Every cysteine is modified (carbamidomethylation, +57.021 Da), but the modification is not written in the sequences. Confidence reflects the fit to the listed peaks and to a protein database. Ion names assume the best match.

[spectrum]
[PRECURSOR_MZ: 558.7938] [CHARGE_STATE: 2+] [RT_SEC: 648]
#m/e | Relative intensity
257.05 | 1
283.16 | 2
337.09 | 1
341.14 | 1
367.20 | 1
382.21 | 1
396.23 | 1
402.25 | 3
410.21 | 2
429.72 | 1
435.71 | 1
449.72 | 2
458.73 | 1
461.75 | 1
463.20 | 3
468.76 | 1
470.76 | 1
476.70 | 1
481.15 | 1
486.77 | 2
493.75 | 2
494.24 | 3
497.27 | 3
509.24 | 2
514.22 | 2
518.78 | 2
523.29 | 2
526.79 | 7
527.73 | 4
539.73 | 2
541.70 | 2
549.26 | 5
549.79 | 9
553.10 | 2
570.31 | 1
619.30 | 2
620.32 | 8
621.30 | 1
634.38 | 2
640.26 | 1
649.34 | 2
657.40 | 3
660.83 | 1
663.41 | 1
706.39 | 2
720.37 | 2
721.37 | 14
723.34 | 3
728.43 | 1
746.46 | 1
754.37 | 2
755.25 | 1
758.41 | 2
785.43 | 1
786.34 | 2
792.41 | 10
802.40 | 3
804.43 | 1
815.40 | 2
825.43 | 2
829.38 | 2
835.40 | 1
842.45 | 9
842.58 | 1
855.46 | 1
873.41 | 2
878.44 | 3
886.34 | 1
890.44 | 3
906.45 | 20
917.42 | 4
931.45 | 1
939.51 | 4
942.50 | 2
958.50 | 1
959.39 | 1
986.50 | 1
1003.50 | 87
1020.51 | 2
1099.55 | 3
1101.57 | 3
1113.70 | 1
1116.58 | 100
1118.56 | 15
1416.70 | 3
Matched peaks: 402.25 [y3] | 620.32 [y5] | 721.37 [y6] | 792.41 [y7] | 906.45 [y8] | 1003.50 [y9] | 396.23 [b4] | 842.45 [y8-CH4SO] | 939.51 [y9-CH4SO] | 493.75 [y9-NH3++] | 549.79 [parent-H2O++]
Assignment: LPNATAM[+15.9949]QVR
Estimated confidence: near certain, 99%
Formula: C46H81N15O15S; Calculated monoisotopic mass: 1115.5757 Da; Mass error: -2.4 ppm; Share of listed intensity explained: 40%; Bonds covered: 6 of 9; Stretches of unproven order: A6-M7, Q8-R10

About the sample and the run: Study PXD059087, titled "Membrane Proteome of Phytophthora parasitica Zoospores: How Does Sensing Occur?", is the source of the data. Organism of origin: Phytophthora nicotianae. The sample: material: zoospore cell body membrane fraction; time: zoospore stage; medium: V8 liquid medium, then 2% water agar for 7 days, zoospores released in water; extract: membrane-enriched (Mem-PER), SDS-PAGE gel band in-gel tryptic digest. Peptides were generated by digestion with trypsin. Spectra from timsTOF Pro.